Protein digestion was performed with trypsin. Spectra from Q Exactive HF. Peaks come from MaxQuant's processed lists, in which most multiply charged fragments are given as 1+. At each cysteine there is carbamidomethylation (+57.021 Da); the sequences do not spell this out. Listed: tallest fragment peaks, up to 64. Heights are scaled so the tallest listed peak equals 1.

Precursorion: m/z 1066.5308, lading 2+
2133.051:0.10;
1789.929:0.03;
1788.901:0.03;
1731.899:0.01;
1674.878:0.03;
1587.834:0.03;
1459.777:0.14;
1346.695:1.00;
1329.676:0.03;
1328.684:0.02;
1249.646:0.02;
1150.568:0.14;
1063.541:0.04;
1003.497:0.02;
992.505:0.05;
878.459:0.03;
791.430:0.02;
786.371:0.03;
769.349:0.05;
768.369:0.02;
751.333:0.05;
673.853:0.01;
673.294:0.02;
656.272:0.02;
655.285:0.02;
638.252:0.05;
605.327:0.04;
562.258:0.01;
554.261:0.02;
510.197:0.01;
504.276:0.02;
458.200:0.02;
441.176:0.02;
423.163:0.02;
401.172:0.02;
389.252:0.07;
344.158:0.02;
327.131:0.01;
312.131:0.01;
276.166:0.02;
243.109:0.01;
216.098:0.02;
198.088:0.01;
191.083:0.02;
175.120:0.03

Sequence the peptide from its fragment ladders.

Precursor m/z 1066.5308 at 2+ works out to 2131.047 Da neutral mass.

y ladder, read from the C-terminal end, beginning with water plus a proton (19.018):
y1 175.120: +156.102 = R
y2 276.166: +101.046 = T
y3 389.252: +113.086 = L/I
y4 504.276: +115.024 = D
y5 605.327: +101.051 = T
y7 791.430: +186.103 = possibly S + V (order not shown)
y8 878.459: +87.029 = S
y9 992.505: +114.046 = N
y10 1063.541: +71.036 = A
y11 1150.568: +87.027 = S
y12 1249.646: +99.078 = V
y13 1346.695: +97.049 = P
y14 1459.777: +113.082 = L/I
y15 1587.834: +128.057 = Q
y16 1674.878: +87.044 = S
y17 1731.899: +57.021 = G
y18 1788.901: +57.002 = G
Remainder from the last y ion to MH+: 343.15 = a gap (residues unknown)

The b-ion series, read from the N-terminus, with a start of 1.007 (one proton):
b2 216.098: +215.091 = possibly N + T, or Q + S (order not shown)
b3 344.158: +128.060 = Q
b4 401.172: +57.014 = G
b5 458.200: +57.028 = G
b7 673.294: +215.094 = possibly N + T, or Q + S (order not shown)
b8 786.371: +113.077 = L/I

The steps fix [gap 215.091]QGGSQLPVSANS[gap 186.103]TDLTR, where a mass stands for residues that they leave open. Each L may be isoleucine.

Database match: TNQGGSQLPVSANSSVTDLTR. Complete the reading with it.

The gap of 215.091 is TN, calculated 215.091.
The gap of 186.103 is SV, calculated 186.100.
The peptide's calculated mass is 2131.051 Da.

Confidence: 99%
What each peak is:
1346.695: y13
1150.568: y11
1459.777: y14
389.252: y3
769.349: b8-NH3
992.505: y9
1063.541: y10
605.327: y5
878.459: y8
786.371: b8
1329.676: y13-NH3
1674.878: y16
175.120: y1
1587.834: y15
1788.901: y18
655.285: b7-H2O
216.098: b2
768.369: b8-H2O
656.272: b7-NH3
441.176: b5-NH3
1249.646: y12
673.294: b7
458.200: b5
344.158: b3
1328.684: y13-H2O
504.276: y4
401.172: b4
791.430: y7
276.166: y2
673.853: y13(2+)
243.109: internal-NQ
198.088: b2-H2O
1731.899: y17
327.131: b3-NH3